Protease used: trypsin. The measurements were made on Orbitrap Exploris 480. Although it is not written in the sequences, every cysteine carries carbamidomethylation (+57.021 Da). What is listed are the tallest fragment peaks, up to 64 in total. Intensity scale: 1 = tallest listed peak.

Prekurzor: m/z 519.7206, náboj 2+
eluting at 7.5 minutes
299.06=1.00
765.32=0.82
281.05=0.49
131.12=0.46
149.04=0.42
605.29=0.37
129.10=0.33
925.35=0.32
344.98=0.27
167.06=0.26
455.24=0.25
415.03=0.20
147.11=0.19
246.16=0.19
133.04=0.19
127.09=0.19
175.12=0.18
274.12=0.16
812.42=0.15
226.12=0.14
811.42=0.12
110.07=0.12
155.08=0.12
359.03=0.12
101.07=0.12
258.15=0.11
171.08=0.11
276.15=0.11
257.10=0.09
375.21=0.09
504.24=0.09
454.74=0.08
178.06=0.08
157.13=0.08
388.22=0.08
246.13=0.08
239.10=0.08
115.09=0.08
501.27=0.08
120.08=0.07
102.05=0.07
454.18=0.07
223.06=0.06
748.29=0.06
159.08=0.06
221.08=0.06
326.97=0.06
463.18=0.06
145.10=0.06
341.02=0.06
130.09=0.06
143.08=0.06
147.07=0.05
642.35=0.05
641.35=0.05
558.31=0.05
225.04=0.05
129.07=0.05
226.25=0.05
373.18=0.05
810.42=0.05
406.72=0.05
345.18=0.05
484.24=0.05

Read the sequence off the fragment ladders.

The precursor is at m/z 519.7206, its charge is 2+, and its neutral mass is 1037.427 Da.

The y ions, taken from the C-terminus, build up from water plus a proton (19.018):
y1 175.12: +156.10 = R
y2 246.16: +71.04 = A
y4 504.24: +258.08 = tentatively E + E
y5 605.29: +101.05 = T
y6 765.32: +160.03 = C(+57.02)
y7 925.35: +160.03 = C(+57.02)
Last y ion to MH+: 113.08 = L/I

What the steps support is LCCT<258.08>AR; they leave the rest open. Leu and Ile weigh the same, so both are written L.

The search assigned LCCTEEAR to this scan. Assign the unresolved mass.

EE weighs 258.085, for the gap of 258.08.
The peptide's calculated mass is 1037.427 Da.

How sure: 0.99
What each peak is: immonium E 102.05 | immonium C(cam) 133.04 | y1 175.12 | a2 246.13 | y2 246.16 | b2 274.12 | y7-H2O(2+) 454.18 | y7(2+) 463.18 | y4 504.24 | y5 605.29 | y6-NH3 748.29 | y6 765.32 | y7 925.35